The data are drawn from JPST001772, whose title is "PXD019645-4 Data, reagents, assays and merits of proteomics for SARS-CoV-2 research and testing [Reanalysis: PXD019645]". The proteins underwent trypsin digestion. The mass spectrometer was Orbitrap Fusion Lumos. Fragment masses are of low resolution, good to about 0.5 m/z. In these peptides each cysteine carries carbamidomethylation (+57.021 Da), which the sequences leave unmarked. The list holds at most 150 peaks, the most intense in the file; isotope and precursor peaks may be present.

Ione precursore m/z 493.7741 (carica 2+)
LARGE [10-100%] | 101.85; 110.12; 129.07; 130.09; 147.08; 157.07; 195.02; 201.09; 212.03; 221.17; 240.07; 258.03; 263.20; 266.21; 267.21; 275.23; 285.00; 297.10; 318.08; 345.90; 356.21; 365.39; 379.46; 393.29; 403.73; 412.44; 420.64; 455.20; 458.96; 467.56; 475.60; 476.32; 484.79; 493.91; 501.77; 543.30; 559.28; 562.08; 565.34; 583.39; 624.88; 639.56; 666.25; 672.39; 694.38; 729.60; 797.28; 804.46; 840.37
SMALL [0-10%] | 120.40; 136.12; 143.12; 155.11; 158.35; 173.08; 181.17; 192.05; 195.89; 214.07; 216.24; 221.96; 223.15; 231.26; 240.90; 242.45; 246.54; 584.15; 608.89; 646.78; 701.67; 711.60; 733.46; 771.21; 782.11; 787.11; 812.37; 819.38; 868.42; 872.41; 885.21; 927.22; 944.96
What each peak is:
- y1 +K, 147.08
- y2 +K, 275.23
- y4 +FH, 559.28
- y5 +L, 672.39
- y6 +G, 729.60
- y6 2+, 365.39
- b2 +EQ, 258.03
- b7, 840.37
- b7 2+, 420.64
- y1-H2O, 129.07
- b2-H2O, 240.07
- b3-H2O, 297.10
- b6-H2O, 694.38
- a7, 812.37
- p-H2O 2+, 484.79
- imm. H, 110.12
Sequences that fit:
* EQGLFHKK: confident, 98%
Bond coverage: 5 of 7 | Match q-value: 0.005 | Order not fixed by the main ion series: E1-Q2, F5-H6